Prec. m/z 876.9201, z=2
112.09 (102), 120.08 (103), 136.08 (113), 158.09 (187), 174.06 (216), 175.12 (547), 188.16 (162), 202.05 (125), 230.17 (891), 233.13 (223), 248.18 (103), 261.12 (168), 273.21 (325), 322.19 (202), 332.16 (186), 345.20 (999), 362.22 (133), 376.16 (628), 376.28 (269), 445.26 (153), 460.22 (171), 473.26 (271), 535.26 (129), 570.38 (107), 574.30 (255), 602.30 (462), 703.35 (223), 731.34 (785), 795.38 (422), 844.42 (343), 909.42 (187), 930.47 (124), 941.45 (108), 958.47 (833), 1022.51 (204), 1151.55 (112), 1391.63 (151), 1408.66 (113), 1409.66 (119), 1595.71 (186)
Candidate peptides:
1) (tmt)-DQEELNPYAAW(diox)R, highly likely
Chemical formula: C74[13C]4H114N19[15N]O26
Calculated mass: 1751.8318 Da
Mass error: -3.5 ppm
Bonds covered: 8 of 11
Protein match: Mitochondrial import inner membrane translocase subunit TIM44 (Timm44, O35857)
Protein positions: 428-439
Neutral mass: 1751.826 Da
Residues the ladder does not order: P7-Y8, A9-W11
Peaks accounted for: 175.12 = y1, 535.26 = y4, 795.38 = y6, 909.42 = y7, 1022.51 = y8, 1151.55 = y9, 1408.66 = y11, 345.20 = b1, 473.26 = b2, 602.30 = b3, 731.34 = b4, 844.42 = b5, 958.47 = b6, 158.09 = y1-NH3, 376.16 = y2-NH3, 1391.63 = y11-NH3, 941.45 = b6-NH3, 445.26 = a2, 574.30 = a3, 703.35 = a4, 930.47 = a6, 233.13 = PY-CO internal, 261.12 = PY internal, 332.16 = PYA internal, 112.09 = immonium R-NH3, 136.08 = immonium Y, 230.17 = tag ion, 1409.66 = y11 isotope

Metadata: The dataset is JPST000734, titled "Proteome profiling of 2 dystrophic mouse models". The specimen is from Mus musculus. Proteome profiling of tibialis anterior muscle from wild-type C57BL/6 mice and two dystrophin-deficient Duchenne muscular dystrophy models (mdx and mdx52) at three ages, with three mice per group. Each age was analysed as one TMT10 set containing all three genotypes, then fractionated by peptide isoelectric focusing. The sample: strain: C57BL/6 background; material: tibialis anterior muscle; health: mixed: healthy and Duchenne muscular dystrophy models; time: 16 weeks of age; multiplexed genotypes: wild type, mdx, mdx52 (3 mice each); fraction: IEF fraction 20. The digesting enzyme was trypsin. Mass spectrometer: Q Exactive. Fragmentation method: HCD.